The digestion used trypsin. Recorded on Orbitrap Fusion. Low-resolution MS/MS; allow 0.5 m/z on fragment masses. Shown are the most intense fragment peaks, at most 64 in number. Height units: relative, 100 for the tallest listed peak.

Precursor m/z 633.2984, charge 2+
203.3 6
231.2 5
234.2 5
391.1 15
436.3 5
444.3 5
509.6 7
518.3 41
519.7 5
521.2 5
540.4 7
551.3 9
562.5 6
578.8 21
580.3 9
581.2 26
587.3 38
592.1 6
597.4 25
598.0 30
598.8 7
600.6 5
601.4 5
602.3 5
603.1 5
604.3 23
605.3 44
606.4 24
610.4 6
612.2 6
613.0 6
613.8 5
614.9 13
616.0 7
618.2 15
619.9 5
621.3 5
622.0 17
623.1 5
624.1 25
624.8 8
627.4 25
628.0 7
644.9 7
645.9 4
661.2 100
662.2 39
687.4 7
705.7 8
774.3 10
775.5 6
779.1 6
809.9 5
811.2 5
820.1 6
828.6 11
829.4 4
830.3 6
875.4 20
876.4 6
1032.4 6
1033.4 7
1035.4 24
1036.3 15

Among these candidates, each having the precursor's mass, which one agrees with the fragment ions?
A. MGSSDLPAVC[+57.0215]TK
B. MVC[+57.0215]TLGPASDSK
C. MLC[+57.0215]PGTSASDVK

Candidate B, MVC[+57.0215]TLGPASDSK.

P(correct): 99%
What each peak is:
231.2	b2
234.2	y2
391.1	b3
436.3	y4
518.3	y10 2+
587.3	b5-H2O
604.3	y6
605.3	b5
624.1	p-H2O 2+
661.2	y7
774.3	y8
775.5	y8 M+1
830.3	b8
875.4	y9
876.4	y9 M+1
1032.4	b10
1035.4	y10
1036.3	y10 M+1